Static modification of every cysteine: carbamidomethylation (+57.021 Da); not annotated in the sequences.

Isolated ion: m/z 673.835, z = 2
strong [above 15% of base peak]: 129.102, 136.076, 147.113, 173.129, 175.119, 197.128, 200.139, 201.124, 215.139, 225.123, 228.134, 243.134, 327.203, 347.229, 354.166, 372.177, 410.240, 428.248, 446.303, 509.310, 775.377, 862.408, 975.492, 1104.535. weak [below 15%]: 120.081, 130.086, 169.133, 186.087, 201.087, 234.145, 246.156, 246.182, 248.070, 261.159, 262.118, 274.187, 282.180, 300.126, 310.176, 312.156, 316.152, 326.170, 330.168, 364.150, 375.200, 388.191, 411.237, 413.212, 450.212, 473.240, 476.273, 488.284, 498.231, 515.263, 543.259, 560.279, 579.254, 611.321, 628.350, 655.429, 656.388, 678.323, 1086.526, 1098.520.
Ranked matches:
#1 EIELSPVEMGSR [0.99]
Mods: none; Elemental formula: C56H95N15O21S; Explained intensity: 49%; Bonds covered: 8 of 11; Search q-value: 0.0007; Neutral mass: 1345.655 Da; Order not fixed by the main ion series: E1-I2, M9-S11
Peak identities: y1 (175.119), y4 (450.212), y5 (579.254), y6 (678.323), y7 (775.377), y7++ (388.191), y8 (862.408), y9 (975.492), y10 (1104.535), b2 (243.134), b3 (372.177), y10-H2O (1086.526), b2-H2O (225.123), b3-H2O (354.166), a2 (215.139), int(PV-CO) (169.133), int(LS-CO) (173.129), int(PV) (197.128), int(LS) (201.124), int(ELS-H2O) (312.156), int(PVE) (326.170), int(ELS) (330.168)

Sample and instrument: Sample conditions: organism: Metallosphaera javensis and Candidatus Micrarchaeota ARM-1; material: whole cells; treatment: co-culture with symbiont ARM-1. The proteins had been digested by trypsin. Recorded with HCD fragmentation (instrument: Orbitrap Exploris 480).